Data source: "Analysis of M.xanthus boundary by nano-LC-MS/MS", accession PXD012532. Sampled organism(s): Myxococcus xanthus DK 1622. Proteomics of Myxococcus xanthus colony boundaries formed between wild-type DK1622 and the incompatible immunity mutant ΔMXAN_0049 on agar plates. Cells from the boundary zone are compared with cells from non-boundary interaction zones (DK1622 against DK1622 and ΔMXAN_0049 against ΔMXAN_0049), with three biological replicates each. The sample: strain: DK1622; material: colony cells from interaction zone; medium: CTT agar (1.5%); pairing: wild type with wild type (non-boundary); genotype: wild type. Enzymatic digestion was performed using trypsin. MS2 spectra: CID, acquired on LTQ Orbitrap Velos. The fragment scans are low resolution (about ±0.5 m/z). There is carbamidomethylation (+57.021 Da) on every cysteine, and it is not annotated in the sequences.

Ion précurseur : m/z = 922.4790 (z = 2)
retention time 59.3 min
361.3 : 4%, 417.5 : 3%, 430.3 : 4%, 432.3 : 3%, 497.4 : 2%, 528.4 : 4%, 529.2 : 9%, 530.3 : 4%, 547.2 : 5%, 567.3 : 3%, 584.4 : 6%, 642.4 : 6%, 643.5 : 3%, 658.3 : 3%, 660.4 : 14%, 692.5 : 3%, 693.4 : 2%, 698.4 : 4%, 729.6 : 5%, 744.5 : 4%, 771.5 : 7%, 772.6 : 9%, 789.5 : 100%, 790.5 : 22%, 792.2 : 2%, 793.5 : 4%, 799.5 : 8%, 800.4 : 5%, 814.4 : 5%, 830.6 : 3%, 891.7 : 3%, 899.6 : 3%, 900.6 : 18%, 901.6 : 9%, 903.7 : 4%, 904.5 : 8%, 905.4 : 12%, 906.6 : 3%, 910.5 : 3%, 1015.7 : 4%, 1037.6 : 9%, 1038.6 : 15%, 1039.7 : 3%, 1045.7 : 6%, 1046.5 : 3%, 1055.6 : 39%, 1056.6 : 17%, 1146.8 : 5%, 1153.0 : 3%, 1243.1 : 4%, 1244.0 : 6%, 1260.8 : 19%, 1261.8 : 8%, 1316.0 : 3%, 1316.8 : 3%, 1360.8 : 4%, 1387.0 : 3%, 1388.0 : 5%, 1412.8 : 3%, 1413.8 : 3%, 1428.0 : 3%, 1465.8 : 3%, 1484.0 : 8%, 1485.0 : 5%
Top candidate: AAVDQVNTQQPPYATLK [0.99]
PTMs: none
Elemental formula: C81H130N22O27
Theoretical neutral mass: 1842.9476 Da
Explained intensity: 66%
From protein: Long-chain-fatty-acid--CoA ligase (MXAN_2959, Q1D855)
Precursor neutral mass: 1842.943 Da
Residues the ladder does not order: A1-D4, Q5-V6, P12-Y13, T15-K17
Peak identities:
361.3,y(3)
432.3,y(4)
692.5,y(6)
789.5,y(7)
1045.7,y(9)
1146.8,y(10)
1260.8,y(11)
744.5,y(13)^2+
584.4,b(6)
698.4,b(7)
799.5,b(8)
1055.6,b(10)
1412.8,b(13)
772.6,y(7)-NH3
900.6,y(8)-NH3
567.3,b(6)-NH3
910.5,b(9)-NH3
1037.6,b(10)-H2O
1038.6,b(10)-NH3
1465.8,b(14)-H2O
790.5,y(7) isotope
800.4,b(8) isotope
901.6,y(8)-NH3 isotope
1039.7,b(10)-NH3 isotope
1056.6,b(10) isotope
1261.8,y(11) isotope
1413.8,b(13) isotope